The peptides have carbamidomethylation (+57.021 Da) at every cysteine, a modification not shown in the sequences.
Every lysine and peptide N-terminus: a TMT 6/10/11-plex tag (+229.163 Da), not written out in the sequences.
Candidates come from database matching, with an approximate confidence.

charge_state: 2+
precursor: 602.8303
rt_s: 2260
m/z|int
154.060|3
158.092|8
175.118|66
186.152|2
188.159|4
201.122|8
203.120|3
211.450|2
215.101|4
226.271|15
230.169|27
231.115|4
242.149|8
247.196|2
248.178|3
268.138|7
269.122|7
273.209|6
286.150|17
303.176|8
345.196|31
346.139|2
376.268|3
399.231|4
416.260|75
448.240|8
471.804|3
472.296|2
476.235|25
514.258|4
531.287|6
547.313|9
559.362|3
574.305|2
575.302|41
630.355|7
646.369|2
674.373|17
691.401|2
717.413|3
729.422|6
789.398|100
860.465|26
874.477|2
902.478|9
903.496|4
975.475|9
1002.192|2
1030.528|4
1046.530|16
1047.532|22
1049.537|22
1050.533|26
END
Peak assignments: 158.092 = y1-NH3, 175.118 = y1, 203.120 = MV-CO internal, 215.101 = VD internal, 230.169 = intact tag, 231.115 = MV internal, 242.149 = IQ internal, 286.150 = y2-NH3, 303.176 = y2, 345.196 = b1, 399.231 = y3-NH3, 416.260 = y3, 448.240 = a2, 476.235 = b2, 514.258 = y4-NH3, 531.287 = y4, 547.313 = a3, 575.302 = b3, 630.355 = y5, 674.373 = b4, 729.422 = y6, 789.398 = b5, 860.465 = y7, 902.478 = b6
Best match: DMVVDIQR [firm]
Molecular formula: C48[13C]4H90N13[15N]O16S
Error: -2.0 ppm
Backbone bonds with an ion: 7 of 7
Protein's organism: Homo sapiens
Precursor neutral mass: 1203.646 Da

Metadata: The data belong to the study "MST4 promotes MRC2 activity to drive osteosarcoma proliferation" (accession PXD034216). organism=Homo sapiens. Recorded for this sample: strain: SaOS-2; material: osteosarcoma cells; tmt mix: MST4 overexpression and empty vector control, three replicates each. Enzyme used for proteolysis: trypsin. The peptide ions were fragmented by HCD; the mass spectrometer was Orbitrap Fusion.